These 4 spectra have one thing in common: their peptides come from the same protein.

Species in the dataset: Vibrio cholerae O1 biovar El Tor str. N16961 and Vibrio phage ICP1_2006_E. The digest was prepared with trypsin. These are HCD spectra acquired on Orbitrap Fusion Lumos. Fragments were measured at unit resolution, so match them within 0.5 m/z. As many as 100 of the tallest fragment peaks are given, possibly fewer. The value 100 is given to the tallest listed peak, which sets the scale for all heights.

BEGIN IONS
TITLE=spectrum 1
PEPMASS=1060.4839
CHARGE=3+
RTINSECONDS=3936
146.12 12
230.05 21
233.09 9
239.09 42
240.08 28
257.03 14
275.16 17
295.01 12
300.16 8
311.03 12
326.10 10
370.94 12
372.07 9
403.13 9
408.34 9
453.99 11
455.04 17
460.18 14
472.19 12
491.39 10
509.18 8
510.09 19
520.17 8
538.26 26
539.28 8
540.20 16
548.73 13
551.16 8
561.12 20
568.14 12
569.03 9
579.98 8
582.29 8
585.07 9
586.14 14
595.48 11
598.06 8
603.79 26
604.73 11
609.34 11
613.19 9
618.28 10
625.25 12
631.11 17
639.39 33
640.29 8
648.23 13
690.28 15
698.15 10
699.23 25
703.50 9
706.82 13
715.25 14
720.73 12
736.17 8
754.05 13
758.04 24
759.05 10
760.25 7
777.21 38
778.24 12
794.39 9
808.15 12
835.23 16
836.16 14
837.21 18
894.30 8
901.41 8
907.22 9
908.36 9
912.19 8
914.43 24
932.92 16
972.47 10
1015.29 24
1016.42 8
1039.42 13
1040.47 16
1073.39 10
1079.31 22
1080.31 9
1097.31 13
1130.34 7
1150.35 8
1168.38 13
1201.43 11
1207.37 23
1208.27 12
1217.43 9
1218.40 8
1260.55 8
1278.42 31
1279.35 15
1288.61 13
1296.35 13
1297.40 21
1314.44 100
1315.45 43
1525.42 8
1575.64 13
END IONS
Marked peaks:
275.16 → y3 +GAK
403.13 → y4 +Q
460.18 → y5 +G
561.12 → y6 +T
690.28 → y7 +E
777.21 → y8 +S
914.43 → y9 +H
1015.29 → y10 +T
1130.34 → y11 +D
1217.43 → y12 +S
609.34 → y12^2
1314.44 → y13 +P
257.03 → b2 +QQ
491.39 → b9^2
548.73 → b10^2 +D
648.23 → b12^2 +QA
1297.40 → y13-17
239.09 → b2-18
585.07 → b5-18
586.14 → b5-17
698.15 → b6-18
835.23 → b7-18
1079.31 → b10-17
1207.37 → b11-17
1278.42 → b12-17
639.39 → b12-18^2
794.39 → b14-18^2
907.22 → b8-17 or b24^3
778.24 → y8+i
1080.31 → b10-17+i
1208.27 → b11-17+i
1218.40 → y12+i
1279.35 → b12-17+i
1315.45 → y13+i
Candidate: QQMTNLHAGDQAYM[+15.9949]FLPSDTHSETGQGAK
Reliability: 99%

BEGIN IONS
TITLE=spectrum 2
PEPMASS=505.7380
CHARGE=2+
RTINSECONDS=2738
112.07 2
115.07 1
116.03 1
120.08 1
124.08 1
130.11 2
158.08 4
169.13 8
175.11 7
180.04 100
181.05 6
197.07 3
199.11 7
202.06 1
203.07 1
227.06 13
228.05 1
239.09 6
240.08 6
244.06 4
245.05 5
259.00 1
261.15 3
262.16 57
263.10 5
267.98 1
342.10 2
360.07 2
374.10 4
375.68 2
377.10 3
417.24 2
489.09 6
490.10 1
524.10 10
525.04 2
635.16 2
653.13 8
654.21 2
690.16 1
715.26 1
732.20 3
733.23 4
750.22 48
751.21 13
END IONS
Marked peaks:
175.11 → y1 +R
262.16 → y2 +S
377.10 → y3 +D
524.10 → y4 +F
653.13 → y5 +E
750.22 → y6 +P
261.15 → b2 +LM[+15.9949]
158.08 → y1-17
245.05 → y2-17
360.07 → y3-17
733.23 → y6-17
525.04 → y4+i
654.21 → y5+i
751.21 → y6+i
Candidate: LM[+15.9949]PEFDSR
Reliability: 99%

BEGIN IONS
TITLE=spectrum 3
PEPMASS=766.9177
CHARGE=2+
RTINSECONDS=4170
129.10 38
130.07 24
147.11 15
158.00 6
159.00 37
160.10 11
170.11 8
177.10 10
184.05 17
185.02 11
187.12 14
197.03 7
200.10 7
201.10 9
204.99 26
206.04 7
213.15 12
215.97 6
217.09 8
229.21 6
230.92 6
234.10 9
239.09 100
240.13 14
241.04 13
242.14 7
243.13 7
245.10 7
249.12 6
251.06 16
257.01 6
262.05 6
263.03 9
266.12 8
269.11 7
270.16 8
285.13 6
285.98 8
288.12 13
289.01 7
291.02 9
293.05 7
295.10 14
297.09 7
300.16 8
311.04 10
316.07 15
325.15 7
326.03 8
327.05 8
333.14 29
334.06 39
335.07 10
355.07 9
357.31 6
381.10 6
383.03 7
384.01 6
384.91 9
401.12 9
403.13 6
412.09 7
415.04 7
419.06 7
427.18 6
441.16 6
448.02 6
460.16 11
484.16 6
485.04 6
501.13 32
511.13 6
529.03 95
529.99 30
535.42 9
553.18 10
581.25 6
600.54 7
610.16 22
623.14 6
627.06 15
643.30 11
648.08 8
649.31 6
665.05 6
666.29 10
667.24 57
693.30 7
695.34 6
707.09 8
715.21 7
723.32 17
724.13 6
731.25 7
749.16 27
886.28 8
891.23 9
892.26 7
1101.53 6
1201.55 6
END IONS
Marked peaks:
147.11 → y1 +K
333.14 → y2 +W
693.30 → y12^2
204.99 → b2 +FG
334.06 → b3 +E
891.23 → b8
1101.53 → b10 +IP
129.10 → y1-18
187.12 → b2-18
177.10 → a2
316.07 → b3-18 or y2-17
159.00 → Imm-W
892.26 → b8+i
Candidate: FGEVSQKDIPVWK
Reliability: 98%

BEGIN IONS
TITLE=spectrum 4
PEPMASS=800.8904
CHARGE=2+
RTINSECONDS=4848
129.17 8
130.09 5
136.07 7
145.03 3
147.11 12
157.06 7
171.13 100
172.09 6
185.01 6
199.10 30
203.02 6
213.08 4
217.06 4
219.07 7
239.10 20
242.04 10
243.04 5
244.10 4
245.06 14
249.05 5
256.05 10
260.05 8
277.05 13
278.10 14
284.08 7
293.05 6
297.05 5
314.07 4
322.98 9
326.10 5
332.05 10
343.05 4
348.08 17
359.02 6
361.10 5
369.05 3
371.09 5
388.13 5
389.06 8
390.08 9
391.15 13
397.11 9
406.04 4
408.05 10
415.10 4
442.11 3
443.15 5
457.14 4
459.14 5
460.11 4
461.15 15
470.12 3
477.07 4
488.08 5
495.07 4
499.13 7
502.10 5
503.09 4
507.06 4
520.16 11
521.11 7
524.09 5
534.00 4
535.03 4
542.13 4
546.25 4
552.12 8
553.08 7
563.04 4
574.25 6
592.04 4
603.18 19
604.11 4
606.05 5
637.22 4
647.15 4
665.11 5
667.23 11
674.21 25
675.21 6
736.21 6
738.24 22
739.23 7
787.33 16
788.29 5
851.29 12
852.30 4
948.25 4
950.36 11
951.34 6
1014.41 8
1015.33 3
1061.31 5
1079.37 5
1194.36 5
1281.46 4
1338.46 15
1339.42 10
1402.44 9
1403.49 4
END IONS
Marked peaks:
147.11 → y1 +K
278.10 → y2 +M
391.15 → y3 +L
520.16 → y4 +E
667.23 → y5 +M[+15.9949]
738.24 → y6 +A
851.29 → y7 +L
1014.41 → y8 +Y
1402.44 → y12
199.10 → b2 +VV
256.05 → b3 +G
343.05 → b4 +S
260.05 → y2-18
502.10 → y4-18
239.10 → b3-17
171.13 → a2
136.07 → Imm-Y
739.23 → y6+i
852.30 → y7+i
1015.33 → y8+i
1403.49 → y12+i
Candidate: VVGSDEYLAM[+15.9949]ELMK
Reliability: 99%

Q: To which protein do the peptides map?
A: Uncharacterized protein ORF127 (ORF127, F1D1F0, Vibrio phage).

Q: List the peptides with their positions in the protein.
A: VVGSDEYLAMELMK (278-291), QQMTNLHAGDQAYMFLPSDTHSETGQGAK (292-320), FGEVSQKDIPVWK (409-421), LMPEFDSR (476-483).

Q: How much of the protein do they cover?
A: 13% of the protein: 64 of 508 residues.